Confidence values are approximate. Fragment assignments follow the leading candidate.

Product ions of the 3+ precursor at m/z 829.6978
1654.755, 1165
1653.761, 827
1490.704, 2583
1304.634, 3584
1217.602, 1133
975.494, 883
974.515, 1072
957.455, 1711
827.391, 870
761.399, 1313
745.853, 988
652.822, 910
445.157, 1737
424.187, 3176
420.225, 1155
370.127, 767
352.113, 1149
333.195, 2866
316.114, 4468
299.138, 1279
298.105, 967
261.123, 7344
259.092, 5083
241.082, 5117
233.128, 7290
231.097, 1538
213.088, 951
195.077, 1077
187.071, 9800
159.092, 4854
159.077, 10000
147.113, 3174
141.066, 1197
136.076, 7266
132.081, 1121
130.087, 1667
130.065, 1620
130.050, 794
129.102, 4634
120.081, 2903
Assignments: 147.113 = y1 +K, 333.195 = y2 +W, 420.225 = y3 +S, 761.399 = y7, 974.515 = y9 +GR, 1217.602 = y11 +NE, 1304.634 = y12 +S, 652.822 = y12²⁺, 1490.704 = y13 +W, 745.853 = y13²⁺, 1653.761 = y14 +Y, 827.391 = y14²⁺, 957.455 = y16²⁺ +PY, 187.071 = b2 +DA, 316.114 = b3 +E, 445.157 = b4 +E, 129.102 = y1-H2O, 130.087 = y1-NH3, 298.105 = b3-H2O, 159.077 = a2, 231.097 = EE-CO internal, 233.128 = PY-CO internal, 241.082 = EE-H2O internal, 259.092 = EE internal, 261.123 = PY internal, 424.187 = PYY internal, 136.076 = imm(Y), 159.092 = imm(W), 1654.755 = y14 13C
Best hit: DAEEEPYYWSNEGRGGLNSWK [99%]
Modifications: none; Formula: C110H151N29O38; Error: -2.4 ppm; Explained intensity: 88%; Precursor neutral mass: 2486.072 Da

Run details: Trypsin shaving of the conidial surface of four Aspergillus species (A. fumigatus, A. fischeri, A. oerlinghausenensis, A. lentulus) in resting and swollen (4 h germinated) conidia. The aim is to find surface proteins unique to A. fumigatus. Three biological replicates per species. Sample conditions: material: conidial surface peptides (trypsin shaving); medium: potato dextrose agar. The enzyme used for digestion was trypsin. Run on Q Exactive HF.